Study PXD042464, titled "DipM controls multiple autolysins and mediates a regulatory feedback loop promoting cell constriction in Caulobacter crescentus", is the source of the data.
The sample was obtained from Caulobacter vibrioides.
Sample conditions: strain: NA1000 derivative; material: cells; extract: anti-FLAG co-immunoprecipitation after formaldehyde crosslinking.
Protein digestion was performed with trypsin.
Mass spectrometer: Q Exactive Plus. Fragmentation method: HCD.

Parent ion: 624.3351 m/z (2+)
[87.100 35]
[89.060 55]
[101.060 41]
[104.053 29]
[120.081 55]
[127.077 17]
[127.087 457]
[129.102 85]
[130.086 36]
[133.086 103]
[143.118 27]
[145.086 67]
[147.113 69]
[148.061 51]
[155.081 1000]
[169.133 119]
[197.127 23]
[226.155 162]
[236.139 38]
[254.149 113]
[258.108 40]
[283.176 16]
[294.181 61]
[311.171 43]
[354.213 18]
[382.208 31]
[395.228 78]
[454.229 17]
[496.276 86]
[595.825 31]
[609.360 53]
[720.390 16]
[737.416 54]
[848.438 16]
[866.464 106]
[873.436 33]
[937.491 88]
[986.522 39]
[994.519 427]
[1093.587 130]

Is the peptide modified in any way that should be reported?
The answer is no.

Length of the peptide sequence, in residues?
A total of 12 residues.

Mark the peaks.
{"Imm-F": 120.08, "a2": 127.09, "y1-H2O": 129.10, "y1-NH3": 130.09, "y1": 147.11, "b2": 155.08, "PV-CO internal": 169.13, "PV internal": 197.13, "a3": 226.16, "b3-H2O": 236.14, "b3": 254.15, "EQ internal": 258.11, "a4": 283.18, "y2": 294.18, "b4": 311.17, "a5": 354.21, "b5": 382.21, "y3": 395.23, "PVGAE internal": 454.23, "y4": 496.28, "y11(2+)": 595.83, "y5": 609.36, "y6-NH3": 720.39, "y6": 737.42, "y7": 866.46, "y8": 937.49, "y9": 994.52, "y10": 1093.59}

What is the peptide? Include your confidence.
GPVGAEQLTTFK, confident

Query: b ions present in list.
b2, b3, b4 and b5.

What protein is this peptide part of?
Gamma-glutamyl phosphate reductase (proA, Q9A2X6), residues 391 to 402.

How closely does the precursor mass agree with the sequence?
That is an error of -0.1 ppm, since the calculated m/z is 624.3352.

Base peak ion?
m/z 155.081 represents b2, namely the first 2 residues (GP), charge 1+.